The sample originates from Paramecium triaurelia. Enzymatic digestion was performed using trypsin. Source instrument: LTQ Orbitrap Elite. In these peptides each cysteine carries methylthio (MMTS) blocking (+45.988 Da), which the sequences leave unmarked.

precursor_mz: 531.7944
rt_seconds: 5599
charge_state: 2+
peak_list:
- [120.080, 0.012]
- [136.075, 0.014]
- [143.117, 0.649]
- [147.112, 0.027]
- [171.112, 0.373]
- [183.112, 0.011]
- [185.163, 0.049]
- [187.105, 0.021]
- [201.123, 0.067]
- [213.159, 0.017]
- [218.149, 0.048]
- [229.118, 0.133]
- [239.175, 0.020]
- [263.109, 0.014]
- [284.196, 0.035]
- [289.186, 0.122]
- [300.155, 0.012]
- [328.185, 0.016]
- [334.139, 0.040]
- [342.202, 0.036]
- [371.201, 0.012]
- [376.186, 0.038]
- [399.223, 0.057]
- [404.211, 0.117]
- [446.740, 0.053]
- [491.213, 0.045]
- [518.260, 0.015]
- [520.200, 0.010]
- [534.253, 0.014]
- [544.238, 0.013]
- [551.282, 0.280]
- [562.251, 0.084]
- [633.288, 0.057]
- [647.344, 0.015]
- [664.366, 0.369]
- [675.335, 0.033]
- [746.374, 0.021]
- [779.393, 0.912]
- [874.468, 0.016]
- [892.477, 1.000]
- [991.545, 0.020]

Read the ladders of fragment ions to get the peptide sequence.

Neutral precursor mass: 1061.574 Da, from m/z 531.7944 at charge 2+.

y series, reading in from the C-terminus, initial value water plus a proton (19.018):
y1 147.112: +128.094 = K
y2 218.149: +71.037 = A
y3 289.186: +71.037 = A
y4 404.211: +115.025 = D
y5 551.282: +147.071 = F
y6 664.366: +113.084 = L/I
y7 779.393: +115.027 = D
y8 892.477: +113.084 = L/I
y9 991.545: +99.068 = V
From the final y ion to the full peptide (MH+): 71.04 = A

b series, read from the N-terminus, beginning at a proton (1.007):
b2 171.112: +170.105 = possibly A + V, or G + L/I
b3 284.196: +113.084 = L/I
b4 399.223: +115.027 = D

Peptide: AVIDIFDAAK | calculated mass: 1061.576 Da. Caveat: nothing in these steps tells L from I.

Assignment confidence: 0.99
Interpreted peaks: 120.080 Imm-F | 143.117 a2 | 147.112 y1 | 171.112 b2 | 185.163 int. VI-CO | 201.123 y2-NH3 | 213.159 int. VI | 218.149 y2 | 229.118 int. ID | 284.196 b3 | 289.186 y3 | 328.185 int. VID | 334.139 int. FDA | 342.202 int. IDI | 376.186 int. DIF | 399.223 b4 | 404.211 y4 | 446.740 y8^2 | 491.213 int. DIFD | 534.253 y5-NH3 | 551.282 y5 | 647.344 y6-NH3 | 664.366 y6 | 779.393 y7 | 874.468 y8-H2O | 892.477 y8 | 991.545 y9